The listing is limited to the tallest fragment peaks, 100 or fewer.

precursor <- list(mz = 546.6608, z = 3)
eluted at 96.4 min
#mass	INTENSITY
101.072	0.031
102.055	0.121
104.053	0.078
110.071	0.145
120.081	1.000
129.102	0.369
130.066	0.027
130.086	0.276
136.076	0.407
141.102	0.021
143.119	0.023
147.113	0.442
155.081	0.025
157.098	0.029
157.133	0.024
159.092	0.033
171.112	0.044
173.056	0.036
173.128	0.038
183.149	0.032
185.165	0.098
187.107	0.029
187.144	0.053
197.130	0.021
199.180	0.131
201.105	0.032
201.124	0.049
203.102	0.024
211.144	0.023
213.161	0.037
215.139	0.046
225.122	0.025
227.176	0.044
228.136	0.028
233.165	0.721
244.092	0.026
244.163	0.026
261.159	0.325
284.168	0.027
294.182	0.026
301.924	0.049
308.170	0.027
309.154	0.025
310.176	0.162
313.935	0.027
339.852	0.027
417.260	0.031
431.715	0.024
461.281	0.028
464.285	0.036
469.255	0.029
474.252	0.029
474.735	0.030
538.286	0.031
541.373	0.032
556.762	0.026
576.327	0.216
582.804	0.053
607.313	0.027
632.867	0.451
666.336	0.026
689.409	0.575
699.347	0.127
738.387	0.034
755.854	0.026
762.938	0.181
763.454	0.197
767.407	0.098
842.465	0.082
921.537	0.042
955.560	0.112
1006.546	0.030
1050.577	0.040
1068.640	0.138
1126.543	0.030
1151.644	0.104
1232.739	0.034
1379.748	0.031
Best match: LFILTEARLSALYK 0.99
Modifications: none; Monoisotopic mass: 1636.9552 Da; Precursor error: +3.3 ppm; Explained intensity: 70%; Protein match: Isoleucine--tRNA ligase, cytoplasmic (Iars1, Q8BU30); Location: 255-268; Organism: Mus musculus; Order not fixed by the main ion series: T5-E6, A7-L12
Fragment matches: y1 +K (147.113) | y2 +Y (310.176) | y8²⁺ (461.281) | y10 +TE (1151.644) | y10²⁺ (576.327) | y11²⁺ +L (632.867) | y12²⁺ +I (689.409) | y13²⁺ +F (762.938) | b2 +LF (261.159) | y1-H2O (129.102) | y1-NH3 (130.086) | a2 (233.165) | internal LS-CO (173.128) | internal LT-CO (187.144) | internal LT-H2O (197.130) | internal IL-CO (199.180) | internal LS (201.124) | internal LT (215.139) | internal IL (227.176) | E immonium (102.055) | F immonium (120.081) | Y immonium (136.076)

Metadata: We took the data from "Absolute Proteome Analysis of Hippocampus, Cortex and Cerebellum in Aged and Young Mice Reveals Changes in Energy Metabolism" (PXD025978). The sample is from Mus musculus. Conditions of this sample: strain: C57BL/10J; extract: SDS lysate, MED FASP LysC and trypsin digest. Digestion was done with trypsin. The instrument was Q Exactive HF, and the fragmentation method was HCD.